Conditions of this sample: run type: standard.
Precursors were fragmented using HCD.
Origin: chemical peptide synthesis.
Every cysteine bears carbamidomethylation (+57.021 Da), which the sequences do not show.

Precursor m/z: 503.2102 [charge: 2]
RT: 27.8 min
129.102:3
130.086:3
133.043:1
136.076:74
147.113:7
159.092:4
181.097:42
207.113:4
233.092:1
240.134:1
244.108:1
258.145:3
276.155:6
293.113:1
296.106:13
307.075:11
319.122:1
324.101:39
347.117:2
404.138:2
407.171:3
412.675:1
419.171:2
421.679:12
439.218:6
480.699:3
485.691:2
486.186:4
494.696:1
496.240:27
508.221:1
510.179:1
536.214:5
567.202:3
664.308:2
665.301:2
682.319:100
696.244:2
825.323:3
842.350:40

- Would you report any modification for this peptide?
  Negative.

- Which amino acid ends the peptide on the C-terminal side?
  Lysine, symbol K.

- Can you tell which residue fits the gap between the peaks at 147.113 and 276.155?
  The interval measures 129.042 and matches glutamate (E), residue mass 129.043.

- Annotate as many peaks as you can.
  147.11 = y(1)+ +K; 276.16 = y(2)+ +E; 439.22 = y(3)+ +Y; 496.24 = y(4)+ +G; 682.32 = y(5)+ +W; 842.35 = y(6)+ +C; 421.68 = y(6)++; 324.10 = b(2)+ +YC; 510.18 = b(3)+ +W; 567.20 = b(4)+ +G; 129.10 = y(1)-H2O+; 130.09 = y(1)-NH3+; 258.15 = y(2)-H2O+; 664.31 = y(5)-H2O+; 825.32 = y(6)-NH3+; 412.68 = y(6)-H2O++; 296.11 = a(2)+; 494.70 = p-NH3++; 244.11 = int WG; 293.11 = int YE; 319.12 = int CW-CO; 347.12 = int CW; 404.14 = int CWG; 407.17 = int WGY; 536.21 = int WGYE; 133.04 = imm C(cam); 136.08 = imm Y; 159.09 = imm W

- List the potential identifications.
  YCWGYEK
Probability correct: 0.99
Alternative assignments: none found

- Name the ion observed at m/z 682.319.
  The peak at m/z 682.319 is the ion y(5)+, which here means the last 5 residues (WGYEK), charge 1+.

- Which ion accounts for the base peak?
  The m/z 682.319 peak is y(5)+, meaning the last 5 residues (WGYEK), charge 1+.

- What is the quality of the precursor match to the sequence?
  That is an error of -0.4 ppm, since the calculated m/z is 503.2104.